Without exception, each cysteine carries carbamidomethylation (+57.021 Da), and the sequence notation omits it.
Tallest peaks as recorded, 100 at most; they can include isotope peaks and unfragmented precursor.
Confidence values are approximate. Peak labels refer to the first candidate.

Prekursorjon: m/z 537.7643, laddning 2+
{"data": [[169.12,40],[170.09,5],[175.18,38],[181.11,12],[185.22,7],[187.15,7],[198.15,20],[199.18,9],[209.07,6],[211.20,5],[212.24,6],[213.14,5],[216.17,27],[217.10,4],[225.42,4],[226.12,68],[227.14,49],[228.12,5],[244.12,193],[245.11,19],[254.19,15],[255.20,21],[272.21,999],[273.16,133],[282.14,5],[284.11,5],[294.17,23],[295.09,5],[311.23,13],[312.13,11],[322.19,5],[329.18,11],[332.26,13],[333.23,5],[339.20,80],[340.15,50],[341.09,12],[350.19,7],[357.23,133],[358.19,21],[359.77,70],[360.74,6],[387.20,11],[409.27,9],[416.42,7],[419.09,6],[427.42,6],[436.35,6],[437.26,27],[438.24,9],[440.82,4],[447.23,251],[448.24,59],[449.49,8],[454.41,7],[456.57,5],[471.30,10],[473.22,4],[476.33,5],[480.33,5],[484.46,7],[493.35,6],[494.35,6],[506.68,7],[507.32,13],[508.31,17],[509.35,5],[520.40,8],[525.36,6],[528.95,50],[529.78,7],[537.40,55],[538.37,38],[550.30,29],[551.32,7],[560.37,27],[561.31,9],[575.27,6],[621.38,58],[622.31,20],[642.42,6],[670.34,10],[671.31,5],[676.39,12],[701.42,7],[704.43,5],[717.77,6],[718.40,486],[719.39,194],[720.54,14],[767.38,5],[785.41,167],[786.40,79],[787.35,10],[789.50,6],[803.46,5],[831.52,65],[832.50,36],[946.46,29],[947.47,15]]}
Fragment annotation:
175.18 y1
272.21 y2
550.30 y4
621.38 y5
718.40 y6
359.77 y6^2+
831.52 y7
946.46 y8
244.12 b2
357.23 b3
255.20 y2-NH3
226.12 b2-H2O
339.20 b3-H2O
437.26 b4-NH3
785.41 b7-H2O
216.17 a2
528.95 p-H2O^2+
358.19 b3 13C
438.24 b4-NH3 13C
551.32 y4 13C
622.31 y5 13C
719.39 y6 13C
832.50 y7 13C
947.47 y8 13C
Putative peptide: QDLPAYDPR (very strong)
Intensity explained: 68%; Backbone bonds with an ion: 7 of 8; Measured neutral mass: 1073.514 Da

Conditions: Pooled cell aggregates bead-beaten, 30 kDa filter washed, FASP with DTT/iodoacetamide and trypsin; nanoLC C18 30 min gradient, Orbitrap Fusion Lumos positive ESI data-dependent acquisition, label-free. Experimental condition: organism: enrichment culture (Acetobacterium wieringae and Comamonas sp.); material: cells; medium: H2/bicarbonate minimal medium; treatment: isoprene; time: 10 days. Enzyme: trypsin. Which instrument and fragmentation? Orbitrap Fusion Lumos and HCD. Fragment m/z values are accurate only to about 0.5.